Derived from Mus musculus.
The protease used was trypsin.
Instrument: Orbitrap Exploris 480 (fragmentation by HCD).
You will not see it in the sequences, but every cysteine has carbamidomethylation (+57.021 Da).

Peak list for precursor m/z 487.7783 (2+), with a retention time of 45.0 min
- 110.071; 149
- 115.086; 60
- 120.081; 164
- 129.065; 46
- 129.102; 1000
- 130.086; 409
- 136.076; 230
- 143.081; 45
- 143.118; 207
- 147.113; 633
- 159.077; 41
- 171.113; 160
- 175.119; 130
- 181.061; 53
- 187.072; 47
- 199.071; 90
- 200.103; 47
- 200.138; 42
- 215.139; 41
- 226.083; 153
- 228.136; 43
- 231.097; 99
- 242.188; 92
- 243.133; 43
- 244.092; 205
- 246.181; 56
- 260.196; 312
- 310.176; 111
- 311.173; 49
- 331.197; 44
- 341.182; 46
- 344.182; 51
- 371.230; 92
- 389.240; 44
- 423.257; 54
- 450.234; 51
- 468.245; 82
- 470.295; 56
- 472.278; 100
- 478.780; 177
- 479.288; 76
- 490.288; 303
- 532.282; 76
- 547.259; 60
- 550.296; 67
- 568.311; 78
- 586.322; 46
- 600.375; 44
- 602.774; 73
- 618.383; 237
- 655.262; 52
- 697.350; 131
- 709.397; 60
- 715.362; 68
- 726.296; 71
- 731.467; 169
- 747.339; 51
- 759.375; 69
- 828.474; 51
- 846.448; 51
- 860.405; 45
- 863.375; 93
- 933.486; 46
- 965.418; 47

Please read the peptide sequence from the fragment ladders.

Given a precursor m/z of 487.7783 and a charge of 2+, the neutral mass equals 973.542 Da.

The y-ion series, read from the C-terminus, with a start of 19.018 (water plus a proton):
y1 147.113: +128.095 = K
y2 260.196: +113.083 = L/I
y3 389.240: +129.044 = E
y4 490.288: +101.048 = T
y5 618.383: +128.095 = K
y6 731.467: +113.084 = L/I
MH+ exceeds the last y ion by 243.08, corresponding to a gap consistent with D + Q, or E + N, or G + W

From the N-terminus, the b series, with one proton (1.007) as its origin:
b2 244.092: +243.085 = a gap consistent with D + Q, or E + N, or G + W
b? 586.322: +342.230 = an open gap
b? 715.362: +129.040 = E
Whole peptide (MH+, less water) minus the last b ion: 241.18 = a gap consistent with K + L/I

The steps fix (243.085 Da)LKTELK, where a mass stands for residues that they leave open. Each L may be isoleucine.

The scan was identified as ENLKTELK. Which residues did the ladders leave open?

EN weighs 243.086, for the gap of 243.085.
Peptide mass: 973.544 Da (calculated).

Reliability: confident, 99%
Peak labels:
129.102: y1-H2O
130.086: y1-NH3
147.113: y1
200.138: internal NL-CO
215.139: internal EL-CO
226.083: b2-H2O
228.136: internal NL
231.097: internal TE
242.188: y2-H2O
243.133: internal EL
244.092: b2
260.196: y2
344.182: internal TEL
371.230: y3-H2O
389.240: y3
423.257: y7++
468.245: b4-NH3
472.278: y4-H2O
478.780: p-H2O++
490.288: y4
568.311: b5-H2O
586.322: b5
600.375: y5-H2O
618.383: y5
697.350: b6-H2O
715.362: b6
731.467: y6